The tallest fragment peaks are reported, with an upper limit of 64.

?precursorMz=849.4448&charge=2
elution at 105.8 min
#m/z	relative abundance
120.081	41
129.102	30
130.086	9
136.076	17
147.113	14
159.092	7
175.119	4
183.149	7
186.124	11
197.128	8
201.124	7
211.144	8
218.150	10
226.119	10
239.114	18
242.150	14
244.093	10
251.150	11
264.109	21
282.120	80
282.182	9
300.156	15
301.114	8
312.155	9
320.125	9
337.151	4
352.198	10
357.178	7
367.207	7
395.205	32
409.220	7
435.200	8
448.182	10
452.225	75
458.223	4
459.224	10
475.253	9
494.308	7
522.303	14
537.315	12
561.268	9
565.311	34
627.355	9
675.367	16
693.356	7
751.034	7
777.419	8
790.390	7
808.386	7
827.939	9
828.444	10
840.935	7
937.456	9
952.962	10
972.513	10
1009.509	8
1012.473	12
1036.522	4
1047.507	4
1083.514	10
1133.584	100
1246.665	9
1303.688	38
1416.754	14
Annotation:
147.113 y1+ +K
218.150 y2+ +A
475.253 y4+ +QE
675.367 y6+ +TV
790.390 y7+ +D
937.456 y8+ +F
1036.522 y9+ +V
1133.584 y10+ +P
1246.665 y11+ +L
1303.688 y12+ +G
777.419 y14++ +HL
282.120 b2+ +[Carbamyl]-TH
395.205 b3+ +L
452.225 b4+ +G
565.311 b5+ +L
129.102 y1-H2O+
130.086 y1-NH3+
201.124 y2-NH3+
458.223 y4-NH3+
264.109 b2-H2O+
367.207 a3+
537.315 a5+
840.935 parent-NH3++
183.149 LP-CO internal
197.128 PV internal
211.144 LP internal
251.150 HL internal
357.178 VQE internal
459.224 PVFD internal
120.081 imm F
Interpretation: [Carbamyl]-THLGLPVFDTVQEAK
Assignment confidence: 0.90
Modifications: carbamylation on the N-terminus | Monoisotopic mass: 1696.8784 Da | Error: -2.0 ppm | Backbone bonds with an ion: 12 of 14 | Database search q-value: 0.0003 | Protein: Succinate--CoA ligase [ADP/GDP-forming] subunit alpha, mitochondrial (NEMVEDRAFT_v1g246109, A7SLY9) | Location: 74-88 | Organism: Nematostella vectensis | Observed mass: 1696.875 Da | Order taken from the database: T10-V11, Q12-E13

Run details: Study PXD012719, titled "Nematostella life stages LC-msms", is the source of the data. The sample analysed here came from Nematostella vectensis. The protein sample was treated with trypsin for digestion. Fragmentation was carried out by HCD, with Q Exactive as the instrument.